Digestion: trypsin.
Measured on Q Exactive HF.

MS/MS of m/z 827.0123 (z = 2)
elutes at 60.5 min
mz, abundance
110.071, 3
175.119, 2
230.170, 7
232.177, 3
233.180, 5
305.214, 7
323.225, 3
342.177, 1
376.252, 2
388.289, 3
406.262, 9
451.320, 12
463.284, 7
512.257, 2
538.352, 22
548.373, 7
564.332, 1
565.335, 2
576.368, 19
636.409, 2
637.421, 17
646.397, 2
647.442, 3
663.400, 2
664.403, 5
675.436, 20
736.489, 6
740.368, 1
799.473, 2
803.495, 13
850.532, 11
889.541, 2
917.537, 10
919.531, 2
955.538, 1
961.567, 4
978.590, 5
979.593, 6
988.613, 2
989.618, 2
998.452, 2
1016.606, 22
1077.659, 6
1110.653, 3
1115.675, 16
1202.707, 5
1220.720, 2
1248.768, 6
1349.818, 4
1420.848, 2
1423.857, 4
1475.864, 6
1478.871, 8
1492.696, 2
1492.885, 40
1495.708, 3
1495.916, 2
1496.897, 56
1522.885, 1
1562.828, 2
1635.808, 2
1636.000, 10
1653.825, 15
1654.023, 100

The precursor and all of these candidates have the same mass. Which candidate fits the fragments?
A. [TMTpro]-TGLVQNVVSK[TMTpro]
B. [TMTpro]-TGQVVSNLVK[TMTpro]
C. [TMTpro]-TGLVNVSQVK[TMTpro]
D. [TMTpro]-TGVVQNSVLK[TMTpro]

Option A: [TMTpro]-TGLVQNVVSK[TMTpro]. b and y ions matched to peaks: 16 for A, 4 for B, 8 for C and 4 for D.

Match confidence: firm
Fragment ions:
ion	m/z
tag ion	305.214
int(VQN)	342.177
b1	406.262
y1	451.320
b2	463.284
y2	538.352
a3	548.373
b3	576.368
y3	637.421
a4	647.442
b4	675.436
y4	736.489
b5	803.495
y5	850.532
a6	889.541
b6	917.537
y6-NH3	961.567
y6	978.590
y6 13C	979.593
a7	988.613
a7 13C	989.618
b7	1016.606
y7	1077.659
b8	1115.675
b9	1202.707